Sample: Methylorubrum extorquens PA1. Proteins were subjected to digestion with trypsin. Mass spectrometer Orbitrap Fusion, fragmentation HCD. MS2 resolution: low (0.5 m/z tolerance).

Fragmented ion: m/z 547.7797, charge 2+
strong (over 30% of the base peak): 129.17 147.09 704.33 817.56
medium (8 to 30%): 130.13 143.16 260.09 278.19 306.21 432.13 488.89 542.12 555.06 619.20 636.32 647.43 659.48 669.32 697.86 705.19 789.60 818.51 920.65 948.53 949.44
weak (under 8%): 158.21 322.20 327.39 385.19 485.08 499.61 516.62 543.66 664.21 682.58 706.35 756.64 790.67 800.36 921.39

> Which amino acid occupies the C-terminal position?
K, lysine.

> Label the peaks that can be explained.
ion	m/z
y1 +K	147.09
y2 +M	278.19
b5	647.43
b6 +G	704.33
b7 +I	817.56
b8 +M	948.53
y1-H2O	129.17
b3-H2O	385.19
b7-NH3	800.36
a2 or y2-H2O	260.09
y7-H2O or a7	789.60
b6 isotope	705.19
b7 isotope	818.51
b8 isotope	949.44

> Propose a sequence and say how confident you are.
- MRDLMGIMK, probability 0.99

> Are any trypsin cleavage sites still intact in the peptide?
1 missed, following R2.